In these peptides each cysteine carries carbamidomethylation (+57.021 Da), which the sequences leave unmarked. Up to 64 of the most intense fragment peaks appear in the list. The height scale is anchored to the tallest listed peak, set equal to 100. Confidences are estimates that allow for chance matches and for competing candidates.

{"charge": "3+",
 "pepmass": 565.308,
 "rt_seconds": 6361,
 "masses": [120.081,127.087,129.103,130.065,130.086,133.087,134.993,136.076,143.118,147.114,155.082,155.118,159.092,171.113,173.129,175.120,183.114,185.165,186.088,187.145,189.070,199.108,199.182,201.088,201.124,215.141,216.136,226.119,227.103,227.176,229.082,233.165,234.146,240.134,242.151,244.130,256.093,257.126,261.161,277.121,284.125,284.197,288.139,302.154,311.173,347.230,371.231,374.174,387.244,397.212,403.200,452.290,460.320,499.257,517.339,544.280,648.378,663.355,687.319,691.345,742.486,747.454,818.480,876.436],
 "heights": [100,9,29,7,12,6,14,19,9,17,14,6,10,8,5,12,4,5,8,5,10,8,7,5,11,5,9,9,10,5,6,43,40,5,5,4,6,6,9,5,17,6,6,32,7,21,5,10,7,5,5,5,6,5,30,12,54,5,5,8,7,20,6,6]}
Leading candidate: FLGPEFANAVMGLLSK
Posterior probability: 0.99
Share of listed intensity explained: 79% | Backbone bonds with an ion: 11 of 15 | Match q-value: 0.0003 | Protein match: Putative phosphoglucomutase (pgm, A0A6G7GY81) | Protein positions: 107-122 | Species: Kuenenia stuttgartiensis | Neutral mass: 1692.902 Da | Residues whose order the peaks leave open: F1-L2, G3-E5, A7-N8
Fragment annotation: F immonium 120.081 | int(GP-CO) 127.087 | y1-H2O 129.103 | y1-NH3 130.086 | int(LG-CO) 143.118 | y1 147.114 | int(GP) 155.082 | int(LG) 171.113 | int(LS-CO) 173.129 | int(LS-H2O) 183.114 | int(AN) 186.088 | int(MG) 189.070 | int(PE-CO) 199.108 | int(LL-CO) 199.182 | int(LS) 201.124 | y2-H2O 216.136 | int(PE) 227.103 | int(LL) 227.176 | a2 233.165 | y2 234.146 | int(ANA) 257.126 | b2 261.161 | int(EF) 277.121 | int(GPE) 284.125 | int(GLL) 284.197 | int(VMG) 288.139 | int(AVM) 302.154 | y3 347.230 | int(GLLS) 371.231 | int(PEF) 374.174 | int(LGPE) 397.212 | y4 460.320 | y5 517.339 | b5 544.280 | y6 648.378 | a6 663.355 | b6 691.345 | y7 747.454 | y8 818.480 | b8 876.436

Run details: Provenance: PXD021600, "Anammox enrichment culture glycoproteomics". Species listed for the study: Candidatus Kuenenia stuttgartensis and Candidatus Brocadia sapporoensis. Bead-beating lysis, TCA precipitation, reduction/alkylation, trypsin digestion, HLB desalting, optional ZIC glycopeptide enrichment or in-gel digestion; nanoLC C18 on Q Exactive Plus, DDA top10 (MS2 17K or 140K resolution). The sample: material: enrichment culture biomass. Peptides were generated by digestion with trypsin. For these spectra the fragmentation method was HCD.